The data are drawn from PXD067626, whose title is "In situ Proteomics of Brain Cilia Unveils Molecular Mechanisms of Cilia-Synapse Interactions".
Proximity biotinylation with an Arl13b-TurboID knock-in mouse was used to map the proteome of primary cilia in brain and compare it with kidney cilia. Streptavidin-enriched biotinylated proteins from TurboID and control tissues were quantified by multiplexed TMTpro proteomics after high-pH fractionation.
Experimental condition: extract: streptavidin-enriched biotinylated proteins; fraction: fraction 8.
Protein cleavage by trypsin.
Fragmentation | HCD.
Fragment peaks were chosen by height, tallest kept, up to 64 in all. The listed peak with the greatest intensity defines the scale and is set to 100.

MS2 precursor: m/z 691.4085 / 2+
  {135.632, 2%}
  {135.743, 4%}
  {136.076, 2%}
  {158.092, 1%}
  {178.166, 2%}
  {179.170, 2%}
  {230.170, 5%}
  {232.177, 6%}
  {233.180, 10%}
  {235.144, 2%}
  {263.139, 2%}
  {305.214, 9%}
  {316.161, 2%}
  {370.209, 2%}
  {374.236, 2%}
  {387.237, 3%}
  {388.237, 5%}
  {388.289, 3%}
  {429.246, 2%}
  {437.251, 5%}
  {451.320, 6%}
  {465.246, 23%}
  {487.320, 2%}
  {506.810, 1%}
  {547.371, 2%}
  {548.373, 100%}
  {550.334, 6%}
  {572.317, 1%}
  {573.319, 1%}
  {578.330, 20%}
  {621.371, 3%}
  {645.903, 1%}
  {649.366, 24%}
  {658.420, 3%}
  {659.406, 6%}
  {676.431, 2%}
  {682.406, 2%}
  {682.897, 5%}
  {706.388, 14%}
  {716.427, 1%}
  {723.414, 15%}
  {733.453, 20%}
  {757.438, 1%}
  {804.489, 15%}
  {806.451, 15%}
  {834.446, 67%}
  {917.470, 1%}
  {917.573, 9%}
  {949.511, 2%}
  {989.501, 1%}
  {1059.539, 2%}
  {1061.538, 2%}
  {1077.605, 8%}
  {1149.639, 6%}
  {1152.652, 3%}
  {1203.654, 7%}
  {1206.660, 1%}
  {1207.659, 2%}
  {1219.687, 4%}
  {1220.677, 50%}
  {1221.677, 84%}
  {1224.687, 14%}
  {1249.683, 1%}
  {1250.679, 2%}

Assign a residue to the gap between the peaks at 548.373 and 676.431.
The gap is 128.058, which matches glutamine (Q), residue mass 128.059.

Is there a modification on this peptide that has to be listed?
Yes. Reportable: a TMTpro tag on the N-terminus, carbamidomethylation on C1 and a TMTpro tag on K7.

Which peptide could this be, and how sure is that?
(+304.21)-C(+57.02)LAGQPK(+304.21) (firm, 99%)

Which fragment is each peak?
451.320 is y1+, 548.373 is y2+, 676.431 is y3+, 733.453 is y4+, 804.489 is y5+, 917.573 is y6+, 465.246 is b1+, 578.330 is b2+, 649.366 is b3+, 706.388 is b4+, 834.446 is b5+, 658.420 is y3-H2O+, 659.406 is y3-NH3+, 716.427 is y4-NH3+, 437.251 is a1+, 550.334 is a2+, 621.371 is a3+, 806.451 is a5+, 682.406 is p-H2O++, 682.897 is p-NH3++, 370.209 is int(LAGQ), 305.214 is whole tag

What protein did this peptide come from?
Neurofibromin (Nf1, Q04690), residues 93 to 99.

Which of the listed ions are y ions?
y1, y2, y3, y4, y5 and y6.

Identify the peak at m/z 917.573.
The peak at m/z 917.573 belongs to y6+, i.e. the last 6 residues (LAGQPK), charge 1+.